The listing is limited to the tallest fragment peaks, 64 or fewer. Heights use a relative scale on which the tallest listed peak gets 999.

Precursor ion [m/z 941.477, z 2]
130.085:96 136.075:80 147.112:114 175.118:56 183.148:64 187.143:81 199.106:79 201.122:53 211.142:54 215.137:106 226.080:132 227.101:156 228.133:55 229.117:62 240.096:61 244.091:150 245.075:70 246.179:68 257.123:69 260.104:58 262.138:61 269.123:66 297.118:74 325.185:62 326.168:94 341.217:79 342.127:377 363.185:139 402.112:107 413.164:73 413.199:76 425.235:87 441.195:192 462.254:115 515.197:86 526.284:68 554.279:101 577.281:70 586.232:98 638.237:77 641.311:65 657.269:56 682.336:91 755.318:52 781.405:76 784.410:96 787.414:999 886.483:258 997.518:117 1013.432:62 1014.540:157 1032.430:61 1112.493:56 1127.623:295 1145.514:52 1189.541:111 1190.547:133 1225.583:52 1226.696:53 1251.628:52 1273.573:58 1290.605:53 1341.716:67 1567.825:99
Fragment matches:
* 130.085 = y1-NH3
* 147.112 = y1
* 183.148 = int. PL-CO
* 199.106 = int. PE-CO
* 201.122 = int. VT
* 211.142 = int. PL
* 226.080 = b2-H2O
* 227.101 = int. PE
* 228.133 = int. QV
* 229.117 = int. LD
* 244.091 = b2
* 245.075 = int. ED
* 262.138 = y2
* 297.118 = b3-H2O
* 325.185 = int. QVP
* 326.168 = int. PLD
* 341.217 = int. VLQ
* 342.127 = int. PED
* 363.185 = y3
* 413.164 = int. APED
* 425.235 = int. VPLD
* 441.195 = int. PEDV
* 462.254 = y4
* 526.284 = int. PLDVT
* 554.279 = int. PEDVL
* 577.281 = y5
* 638.237 = b6-H2O
* 641.311 = int. PLDVTD
* 682.336 = int. PEDVLQ
* 755.318 = b7
* 784.410 = y14^2+
* 787.414 = y7
* 886.483 = y8
* 997.518 = y9-NH3
* 1014.540 = y9
* 1127.623 = y10
* 1226.696 = y11
* 1341.716 = y12
* 1567.825 = y14
ID: ENAPEDVLQVPLDVTDK (prob. 99%)
PTMs: none | Molecular formula: C81H132N20O31 | Bond coverage: 13 of 16 | Protein match: Cadherin 26, tandem duplicate 1 (A0A671W4A9) | Location: 171-187 | Species: Sparus aurata | Neutral mass: 1880.939 Da | Residues the ladder does not order: E1-N2, P4-E5, P11-L12

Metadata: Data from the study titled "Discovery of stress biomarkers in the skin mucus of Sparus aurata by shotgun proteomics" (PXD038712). This sample is of Sparus aurata origin. Recorded for this sample: material: skin mucus; treatment: hypoxia. Proteins were cut into peptides with trypsin. The peptides were measured on Q Exactive.